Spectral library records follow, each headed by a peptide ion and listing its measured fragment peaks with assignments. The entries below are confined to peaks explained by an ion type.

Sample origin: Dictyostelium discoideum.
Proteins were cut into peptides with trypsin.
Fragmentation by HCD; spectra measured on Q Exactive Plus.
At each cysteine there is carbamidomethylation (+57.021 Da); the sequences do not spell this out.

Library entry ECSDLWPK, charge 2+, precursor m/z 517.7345
129.10 20 y1-H2O
130.09 7 y1-NH3
133.04 3 immonium C(cam)
147.11 17 y1
159.09 21 immonium W
226.16 13 y2-H2O
244.17 100 y2
272.07 28 b2-H2O
290.08 5 b2
316.15 4 internal SDL
359.10 4 b3-H2O
363.10 4 internal CSD
430.25 23 y3
453.21 2 y7^2+
474.13 25 b4-H2O
508.73 5 p-H2O^2+
543.33 10 y4
587.21 18 b5-H2O
658.35 9 y5
745.39 32 y6
773.29 12 b6-H2O
Estimated probability: 99%

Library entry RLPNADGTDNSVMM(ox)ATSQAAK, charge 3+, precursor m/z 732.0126
129.10 16 y1-H2O
130.09 15 y1-NH3
147.11 34 y1
218.15 23 y2
270.19 26 b2
289.19 26 y3
417.25 16 y4
477.72 42 y9^2+
481.29 15 b4
504.28 35 y5
552.32 17 b5
562.26 44 b11-H2O^2+
571.27 52 b11^2+
605.33 53 y6
611.80 40 b12-H2O^2+
620.80 29 b12^2+
667.35 51 b6
676.36 53 y7
686.32 19 b13^2+
724.38 14 b7
726.01 26 p-H2O^3+
759.40 14 y8-CH4SO
759.84 13 b14^2+
795.36 15 b15^2+
807.40 22 b8-H2O
823.40 38 y8
825.42 18 b8
890.44 31 y9-CH4SO
940.45 39 b9
954.44 100 y9
1024.46 11 b20^2+
1053.50 14 y10
1054.49 19 b10
1123.51 34 b11-H2O
1141.52 39 b11
1240.59 32 b12
Estimated probability: 98%

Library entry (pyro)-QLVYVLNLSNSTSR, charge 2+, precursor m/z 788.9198
136.08 100 immonium Y
175.12 8 y1
228.13 7 internal LN
235.14 21 internal VY-CO
262.15 6 y2
263.14 8 internal VY
296.20 7 a3
324.19 24 b3
363.20 4 y3
450.23 9 y4
459.26 10 a4
487.26 48 b4
558.33 7 a5
564.28 12 y5
586.32 46 b5
627.33 9 y11^2+
651.31 37 y6
699.41 12 b6
764.39 22 y7
780.41 7 p-NH3^2+
861.40 13 y8-NH3
878.43 57 y8
926.53 15 b8
974.49 10 y9-NH3
991.52 60 y9
1090.58 17 y10
Estimated probability: 99%

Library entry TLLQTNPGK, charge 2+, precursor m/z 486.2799
129.10 28 y1-H2O
130.09 12 y1-NH3
147.11 18 y1
187.14 100 a2
204.13 8 y2
215.14 45 b2
242.15 9 internal LQ
301.19 37 y3
328.22 7 b3
379.21 14 y7^2+
415.23 7 y4
516.28 20 y5
626.33 5 y6-H2O
644.34 20 y6
757.42 56 y7
Estimated probability: 99%

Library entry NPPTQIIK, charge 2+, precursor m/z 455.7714
129.10 45 y1-H2O
130.09 32 y1-NH3
147.11 55 y1
184.11 46 a2
212.10 25 b2
230.11 10 internal TQ
260.20 23 y2
309.16 22 b3
327.17 28 internal PTQ
350.22 40 y6^2+
398.75 57 y7^2+
440.25 19 internal PTQI
446.77 13 p-H2O^2+
537.30 5 internal PPTQI
553.34 6 internal PTQII
602.39 18 y5
699.44 100 y6
Estimated probability: 95%

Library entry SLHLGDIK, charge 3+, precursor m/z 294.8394
129.10 82 y1-H2O
130.09 62 y1-NH3
147.11 100 y1
173.13 33 a2
201.12 13 b2
242.19 12 y2-H2O
260.20 92 y2
286.14 20 internal LGD
320.17 16 b3-H2O
338.18 13 b3
341.70 31 y6^2+
398.24 21 y7^2+
423.20 44 internal HLGD
432.25 17 y4
545.33 29 y5
Estimated probability: 99%